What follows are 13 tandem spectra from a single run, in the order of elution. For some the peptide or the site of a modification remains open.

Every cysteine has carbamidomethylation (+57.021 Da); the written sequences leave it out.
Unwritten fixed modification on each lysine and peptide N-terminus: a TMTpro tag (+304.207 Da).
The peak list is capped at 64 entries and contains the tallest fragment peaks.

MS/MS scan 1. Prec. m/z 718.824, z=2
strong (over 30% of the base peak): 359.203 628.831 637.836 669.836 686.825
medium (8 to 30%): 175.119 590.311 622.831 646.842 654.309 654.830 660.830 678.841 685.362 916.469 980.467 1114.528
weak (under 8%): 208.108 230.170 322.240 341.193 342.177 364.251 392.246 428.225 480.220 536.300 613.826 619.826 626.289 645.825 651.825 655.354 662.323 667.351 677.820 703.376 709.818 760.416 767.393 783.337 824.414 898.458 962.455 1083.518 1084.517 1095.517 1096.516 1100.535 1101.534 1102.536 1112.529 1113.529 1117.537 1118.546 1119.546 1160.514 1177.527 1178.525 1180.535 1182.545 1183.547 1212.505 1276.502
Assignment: SM[Oxidation]DLGSS[Phospho]PSR
P(correct): 0.95
Could also be: none close
Fragment assignments:
m/z 175.119: y_1
m/z 341.193: y_3-H2O
m/z 342.177: y_3-NH3
m/z 359.203: y_3
m/z 364.251: a_1
m/z 392.246: b_1
m/z 428.225: y_4-H3PO4
m/z 590.311: b_3-CH4SO
m/z 654.309: b_3
m/z 669.836: p-H3PO4++
m/z 685.362: y_7-H3PO4
m/z 686.825: p-CH4SO++
m/z 709.818: p-H2O++
m/z 760.416: b_5-CH4SO
m/z 767.393: b_4
m/z 783.337: y_7
m/z 824.414: b_5
m/z 980.467: b_7-H3PO4

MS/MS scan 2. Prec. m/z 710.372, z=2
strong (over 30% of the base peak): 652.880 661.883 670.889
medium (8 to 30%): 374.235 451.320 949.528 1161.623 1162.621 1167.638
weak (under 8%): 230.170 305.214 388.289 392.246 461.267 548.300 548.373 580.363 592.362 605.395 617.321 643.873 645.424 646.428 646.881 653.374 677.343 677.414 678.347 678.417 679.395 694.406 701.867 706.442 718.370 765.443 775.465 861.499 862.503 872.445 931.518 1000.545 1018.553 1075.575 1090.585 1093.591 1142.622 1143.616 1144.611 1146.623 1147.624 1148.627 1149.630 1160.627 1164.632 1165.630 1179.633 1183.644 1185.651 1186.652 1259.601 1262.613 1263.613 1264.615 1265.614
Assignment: SESS[Phospho]PPK
P(correct): 0.50
Could also be: SES[Phospho]SPPK (prob. 0.35)
Too few site-determining ions to place the modification firmly.
Fragment assignments (best match):
m/z 305.214: cleaved tag
m/z 392.246: b_1
m/z 451.320: y_1
m/z 548.373: y_2
m/z 645.424: y_3
m/z 677.343: b_4-H3PO4
m/z 701.867: p-NH3++

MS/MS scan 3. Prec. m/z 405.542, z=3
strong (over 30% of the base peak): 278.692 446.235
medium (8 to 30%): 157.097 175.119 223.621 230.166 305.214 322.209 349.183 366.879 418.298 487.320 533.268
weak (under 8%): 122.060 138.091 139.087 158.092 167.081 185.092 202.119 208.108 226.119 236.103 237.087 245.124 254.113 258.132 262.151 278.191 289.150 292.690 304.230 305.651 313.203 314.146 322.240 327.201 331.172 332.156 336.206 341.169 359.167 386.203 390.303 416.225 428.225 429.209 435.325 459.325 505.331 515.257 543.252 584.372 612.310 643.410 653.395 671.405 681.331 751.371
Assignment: LS[Phospho]PSPSSR
P(correct): 0.90
Could also be: LSPS[Phospho]PSSR (prob. 0.10)
Too few site-determining ions to place the modification firmly.
Fragment assignments (best match):
m/z 157.097: internal-PS-CO
m/z 158.092: y_1-NH3
m/z 167.081: internal-PS-H2O
m/z 175.119: y_1
m/z 185.092: internal-PS
m/z 223.621: y_4++
m/z 245.124: y_2-NH3
m/z 258.132: y_5-H2O++
m/z 262.151: y_2
m/z 305.214: cleaved tag
m/z 331.172: y_3-H2O
m/z 332.156: y_3-NH3
m/z 349.183: y_3
m/z 390.303: a_1
m/z 418.298: b_1
m/z 428.225: y_4-H2O
m/z 429.209: y_4-NH3
m/z 446.235: y_4
m/z 487.320: b_2-H3PO4
m/z 515.257: y_5-H2O
m/z 533.268: y_5
m/z 584.372: b_3-H3PO4
m/z 612.310: y_6-H2O
m/z 671.405: b_4-H3PO4
m/z 751.371: b_4-H2O

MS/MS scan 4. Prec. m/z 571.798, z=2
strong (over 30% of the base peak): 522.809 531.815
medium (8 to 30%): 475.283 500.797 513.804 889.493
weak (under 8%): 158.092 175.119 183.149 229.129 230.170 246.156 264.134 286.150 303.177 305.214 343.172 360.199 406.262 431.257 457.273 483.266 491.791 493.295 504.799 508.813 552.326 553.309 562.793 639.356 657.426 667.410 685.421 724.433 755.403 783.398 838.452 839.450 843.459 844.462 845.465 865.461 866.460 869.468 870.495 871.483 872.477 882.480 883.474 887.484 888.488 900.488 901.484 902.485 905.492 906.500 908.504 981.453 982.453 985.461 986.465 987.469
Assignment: TS[Phospho]PLGGAR
P(correct): 0.99
Could also be: none close
Fragment assignments:
m/z 158.092: y_1-NH3
m/z 175.119: y_1
m/z 229.129: y_2-NH3
m/z 246.156: y_2
m/z 286.150: y_3-NH3
m/z 303.177: y_3
m/z 305.214: cleaved tag
m/z 343.172: y_4-NH3
m/z 360.199: y_4
m/z 406.262: b_1
m/z 475.283: b_2-H3PO4
m/z 522.809: p-H3PO4++
m/z 553.309: y_6-NH3
m/z 562.793: p-H2O++
m/z 639.356: y_7-H3PO4
m/z 685.421: b_4-H3PO4
m/z 755.403: a_4
m/z 783.398: b_4
m/z 870.495: b_7-H3PO4

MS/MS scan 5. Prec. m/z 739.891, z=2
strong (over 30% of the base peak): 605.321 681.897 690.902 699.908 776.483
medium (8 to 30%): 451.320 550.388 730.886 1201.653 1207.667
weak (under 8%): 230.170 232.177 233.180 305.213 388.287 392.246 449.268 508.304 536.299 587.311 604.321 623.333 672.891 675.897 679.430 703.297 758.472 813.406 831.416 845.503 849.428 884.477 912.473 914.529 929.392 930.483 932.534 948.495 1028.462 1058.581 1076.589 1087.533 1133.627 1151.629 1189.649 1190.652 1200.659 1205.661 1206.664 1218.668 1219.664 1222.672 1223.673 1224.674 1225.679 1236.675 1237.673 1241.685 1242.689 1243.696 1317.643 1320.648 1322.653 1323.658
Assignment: SGSS[Phospho]PEVK
P(correct): 0.99
Could also be: none close
Fragment assignments:
m/z 305.213: cleaved tag
m/z 392.246: b_1
m/z 449.268: b_2
m/z 451.320: y_1
m/z 508.304: a_3
m/z 536.299: b_3
m/z 550.388: y_2
m/z 605.321: b_4-H3PO4
m/z 679.430: y_3
m/z 690.902: p-H3PO4++
m/z 703.297: b_4
m/z 730.886: p-H2O++
m/z 758.472: y_4-H2O
m/z 776.483: y_4
m/z 831.416: b_6-H3PO4
m/z 845.503: y_5-H3PO4
m/z 929.392: b_6
m/z 930.483: b_7-H3PO4
m/z 932.534: y_6-H3PO4
m/z 1028.462: b_7
m/z 1087.533: y_7

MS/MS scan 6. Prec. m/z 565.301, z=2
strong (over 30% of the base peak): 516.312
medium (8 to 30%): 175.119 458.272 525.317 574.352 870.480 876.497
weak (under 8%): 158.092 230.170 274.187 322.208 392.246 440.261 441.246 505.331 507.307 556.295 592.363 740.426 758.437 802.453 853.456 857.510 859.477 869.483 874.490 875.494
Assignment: SLS[Phospho]PSVR
P(correct): 0.95
Could also be: none close
Fragment assignments:
m/z 158.092: y_1-NH3
m/z 175.119: y_1
m/z 274.187: y_2
m/z 392.246: b_1
m/z 440.261: y_4-H2O
m/z 441.246: y_4-NH3
m/z 458.272: y_4
m/z 505.331: b_2
m/z 516.312: p-H3PO4++
m/z 556.295: p-H2O++
m/z 574.352: b_3-H3PO4
m/z 758.437: b_5-H3PO4
m/z 857.510: b_6-H3PO4

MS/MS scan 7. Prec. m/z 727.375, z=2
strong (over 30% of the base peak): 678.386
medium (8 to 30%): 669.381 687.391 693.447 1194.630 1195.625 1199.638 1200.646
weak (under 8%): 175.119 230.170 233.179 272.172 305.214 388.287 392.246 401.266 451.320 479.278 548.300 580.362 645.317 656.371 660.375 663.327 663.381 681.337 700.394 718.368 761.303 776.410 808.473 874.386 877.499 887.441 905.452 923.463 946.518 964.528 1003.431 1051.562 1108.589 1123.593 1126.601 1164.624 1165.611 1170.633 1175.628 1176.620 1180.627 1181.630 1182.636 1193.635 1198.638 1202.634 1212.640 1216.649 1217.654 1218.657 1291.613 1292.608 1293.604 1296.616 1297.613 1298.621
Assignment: SSS[Phospho]DLEK
P(correct): 0.98
Could also be: none close
Fragment assignments:
m/z 305.214: cleaved tag
m/z 392.246: b_1
m/z 451.320: y_1
m/z 479.278: b_2
m/z 548.300: b_3-H3PO4
m/z 580.362: y_2
m/z 663.327: b_4-H3PO4
m/z 678.386: p-H3PO4++
m/z 693.447: y_3
m/z 718.368: p-H2O++
m/z 761.303: b_4
m/z 776.410: b_5-H3PO4
m/z 808.473: y_4
m/z 874.386: b_5
m/z 877.499: y_5-H3PO4
m/z 905.452: b_6-H3PO4
m/z 964.528: y_6-H3PO4
m/z 1003.431: b_6

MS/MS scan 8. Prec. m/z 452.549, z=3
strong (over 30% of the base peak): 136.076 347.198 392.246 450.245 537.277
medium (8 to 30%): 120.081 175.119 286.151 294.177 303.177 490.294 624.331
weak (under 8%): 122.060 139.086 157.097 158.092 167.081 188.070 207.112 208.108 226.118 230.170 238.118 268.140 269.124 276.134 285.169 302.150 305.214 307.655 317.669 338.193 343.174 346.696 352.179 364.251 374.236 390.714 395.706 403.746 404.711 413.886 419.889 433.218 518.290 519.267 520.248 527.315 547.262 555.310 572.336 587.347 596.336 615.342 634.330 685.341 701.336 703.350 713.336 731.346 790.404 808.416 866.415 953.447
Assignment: SYS[Phospho]PSFQR
P(correct): 0.99
Could also be: none close
Fragment assignments:
m/z 120.081: imm. F
m/z 136.076: imm. Y
m/z 158.092: y_1-NH3
m/z 175.119: y_1
m/z 276.134: internal-FQ
m/z 285.169: y_2-H2O
m/z 286.151: y_2-NH3
m/z 303.177: y_2
m/z 305.214: cleaved tag
m/z 317.669: y_5++
m/z 352.179: y_6-H3PO4++
m/z 364.251: a_1
m/z 392.246: b_1
m/z 419.889: p-H3PO4+++
m/z 433.218: y_3-NH3
m/z 450.245: y_3
m/z 519.267: y_4-H2O
m/z 520.248: y_4-NH3
m/z 527.315: a_2
m/z 537.277: y_4
m/z 555.310: b_2
m/z 624.331: b_3-H3PO4
m/z 634.330: y_5
m/z 703.350: y_6-H3PO4
m/z 808.416: b_5-H3PO4
m/z 866.415: y_7-H3PO4

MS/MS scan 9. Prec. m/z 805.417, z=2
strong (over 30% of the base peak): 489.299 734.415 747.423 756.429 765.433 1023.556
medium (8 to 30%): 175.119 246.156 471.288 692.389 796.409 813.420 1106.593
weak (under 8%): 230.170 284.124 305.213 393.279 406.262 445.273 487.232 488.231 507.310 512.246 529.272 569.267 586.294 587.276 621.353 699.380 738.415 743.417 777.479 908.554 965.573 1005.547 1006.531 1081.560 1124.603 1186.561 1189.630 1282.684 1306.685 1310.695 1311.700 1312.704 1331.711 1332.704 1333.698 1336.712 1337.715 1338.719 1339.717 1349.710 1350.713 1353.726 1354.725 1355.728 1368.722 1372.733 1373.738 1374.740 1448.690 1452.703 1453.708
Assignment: TT[Phospho]PLGGLGPGEAR
P(correct): 0.99
Could also be: none close
Fragment assignments:
m/z 175.119: y_1
m/z 246.156: y_2
m/z 284.124: internal-PGE
m/z 305.213: cleaved tag
m/z 406.262: b_1
m/z 489.299: b_2-H3PO4
m/z 512.246: y_5-NH3
m/z 529.272: y_5
m/z 569.267: b_2-H2O
m/z 586.294: y_6
m/z 587.276: b_2
m/z 699.380: y_7
m/z 756.429: p-H3PO4++
m/z 796.409: p-H2O++
m/z 813.420: y_9
m/z 1005.547: y_11-H2O
m/z 1006.531: b_7-H2O
m/z 1023.556: y_11
m/z 1081.560: b_8
m/z 1106.593: y_12-H3PO4
m/z 1186.561: y_12-H2O

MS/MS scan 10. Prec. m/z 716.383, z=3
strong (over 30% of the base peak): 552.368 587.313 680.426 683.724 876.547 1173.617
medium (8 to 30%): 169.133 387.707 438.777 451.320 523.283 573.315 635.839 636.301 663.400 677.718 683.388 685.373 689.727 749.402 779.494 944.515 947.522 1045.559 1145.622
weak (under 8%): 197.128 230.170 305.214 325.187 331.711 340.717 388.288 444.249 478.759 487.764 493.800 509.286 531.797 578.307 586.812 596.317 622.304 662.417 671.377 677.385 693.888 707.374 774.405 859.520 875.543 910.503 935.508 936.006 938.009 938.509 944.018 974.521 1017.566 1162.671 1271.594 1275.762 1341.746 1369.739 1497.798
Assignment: S[Phospho]REDLSAQPVQTK
P(correct): 0.99
Could also be: none close
Fragment assignments:
m/z 169.133: internal-PV-CO
m/z 197.128: internal-PV
m/z 305.214: cleaved tag
m/z 325.187: internal-QPV
m/z 331.711: y_3-H2O++
m/z 340.717: y_3++
m/z 387.707: b_4-H3PO4++
m/z 438.777: y_5++
m/z 444.249: b_5-H3PO4++
m/z 451.320: y_1
m/z 487.764: b_6-H3PO4++
m/z 493.800: y_6-H2O++
m/z 523.283: b_7-H3PO4++
m/z 552.368: y_2
m/z 587.313: b_8-H3PO4++
m/z 635.839: b_9-H3PO4++
m/z 636.301: b_8++
m/z 662.417: y_3-H2O
m/z 663.400: y_3-NH3
m/z 680.426: y_3
m/z 683.724: p-H3PO4+++
m/z 685.373: b_10-H3PO4++
m/z 749.402: b_11-H3PO4++
m/z 774.405: b_4-H3PO4
m/z 779.494: y_4
m/z 859.520: y_5-NH3
m/z 876.547: y_5
m/z 974.521: b_6-H3PO4
m/z 1045.559: b_7-H3PO4
m/z 1162.671: y_8
m/z 1173.617: b_8-H3PO4
m/z 1271.594: b_8
m/z 1275.762: y_9
m/z 1369.739: b_10-H3PO4
m/z 1497.798: b_11-H3PO4

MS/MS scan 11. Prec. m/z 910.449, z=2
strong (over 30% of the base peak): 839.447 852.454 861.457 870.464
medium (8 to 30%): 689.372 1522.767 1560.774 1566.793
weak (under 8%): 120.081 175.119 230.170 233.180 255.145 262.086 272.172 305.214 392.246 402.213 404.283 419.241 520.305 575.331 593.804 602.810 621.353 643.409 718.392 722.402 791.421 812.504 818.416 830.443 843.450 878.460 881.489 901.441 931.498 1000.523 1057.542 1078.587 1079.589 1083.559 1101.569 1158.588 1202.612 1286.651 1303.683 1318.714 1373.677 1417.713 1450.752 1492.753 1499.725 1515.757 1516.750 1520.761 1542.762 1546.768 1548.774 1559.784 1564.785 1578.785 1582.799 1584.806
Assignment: SQTTS[Phospho]LENGVFPR
P(correct): 0.98
Could also be: none close
Fragment assignments:
m/z 120.081: imm. F
m/z 175.119: y_1
m/z 255.145: y_2-NH3
m/z 272.172: y_2
m/z 305.214: cleaved tag
m/z 392.246: b_1
m/z 402.213: y_3-NH3
m/z 419.241: y_3
m/z 520.305: b_2
m/z 575.331: y_5
m/z 621.353: b_3
m/z 689.372: y_6
m/z 722.402: b_4
m/z 791.421: b_5-H3PO4
m/z 818.416: y_7
m/z 861.457: p-H3PO4++
m/z 901.441: p-H2O++
m/z 931.498: y_8
m/z 1000.523: y_9-H3PO4
m/z 1101.569: y_10-H3PO4
m/z 1202.612: y_11-H3PO4
m/z 1303.683: b_10-H3PO4
m/z 1450.752: b_11-H3PO4

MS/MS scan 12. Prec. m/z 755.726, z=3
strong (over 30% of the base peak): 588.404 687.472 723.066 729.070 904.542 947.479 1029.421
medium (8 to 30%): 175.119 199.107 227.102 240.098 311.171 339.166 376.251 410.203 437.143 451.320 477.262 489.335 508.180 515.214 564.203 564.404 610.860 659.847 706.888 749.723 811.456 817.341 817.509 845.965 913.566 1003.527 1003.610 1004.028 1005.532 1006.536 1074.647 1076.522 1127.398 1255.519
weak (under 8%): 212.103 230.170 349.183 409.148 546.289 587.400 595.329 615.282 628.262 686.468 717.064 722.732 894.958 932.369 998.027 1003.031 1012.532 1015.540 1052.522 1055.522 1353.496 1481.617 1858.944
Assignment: GDS[Phospho]LKEPTSIAESSR
P(correct): 0.90
Could also be: none close
Fragment assignments:
m/z 175.119: y_1
m/z 349.183: y_3
m/z 477.262: b_2
m/z 546.289: b_3-H3PO4
m/z 595.329: b_5++
m/z 610.860: b_6-H3PO4++
m/z 659.847: b_6++
m/z 723.066: p-H3PO4+++
m/z 749.723: p-H2O+++
m/z 811.456: y_12++
m/z 845.965: y_13-H3PO4++
m/z 894.958: y_13++
m/z 947.479: y_9
m/z 1076.522: y_10

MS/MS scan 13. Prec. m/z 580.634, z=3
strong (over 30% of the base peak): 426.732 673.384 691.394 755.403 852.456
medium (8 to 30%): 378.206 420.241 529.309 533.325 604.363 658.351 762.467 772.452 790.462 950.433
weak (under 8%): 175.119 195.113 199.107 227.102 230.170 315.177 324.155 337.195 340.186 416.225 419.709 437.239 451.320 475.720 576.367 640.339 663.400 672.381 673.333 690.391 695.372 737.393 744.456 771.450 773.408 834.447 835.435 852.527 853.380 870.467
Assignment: DLASVPPELTAS[Phospho]R
P(correct): 0.70
Could also be: DLASVPPELT[Phospho]ASR (prob. 0.25)
Too few site-determining ions to place the modification firmly.
Fragment assignments (best match):
m/z 175.119: y_1
m/z 195.113: internal-PP
m/z 199.107: internal-PE-CO
m/z 227.102: internal-PE
m/z 315.177: y_3-H3PO4
m/z 324.155: internal-PPE
m/z 340.186: internal-PEL
m/z 378.206: y_7-H3PO4++
m/z 416.225: y_4-H3PO4
m/z 420.241: b_1
m/z 426.732: y_8-H3PO4++
m/z 437.239: internal-PPEL
m/z 475.720: y_8++
m/z 529.309: y_5-H3PO4
m/z 533.325: b_2
m/z 576.367: a_3
m/z 604.363: b_3
m/z 658.351: y_6-H3PO4
m/z 663.400: a_4
m/z 673.384: b_4-H2O
m/z 691.394: b_4
m/z 755.403: y_7-H3PO4
m/z 762.467: a_5
m/z 772.452: b_5-H2O
m/z 790.462: b_5
m/z 852.456: y_8-H3PO4
m/z 853.380: y_7
m/z 950.433: y_8

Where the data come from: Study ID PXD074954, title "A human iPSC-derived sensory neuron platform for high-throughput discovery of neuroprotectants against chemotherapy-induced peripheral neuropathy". The sample comes from Homo sapiens. Recorded for this sample: run type: fraction series; extract: Fe-NTA phosphopeptide enrichment; fraction: 2. Enzyme used for proteolysis: trypsin. Which instrument and fragmentation? Orbitrap Ascend and HCD.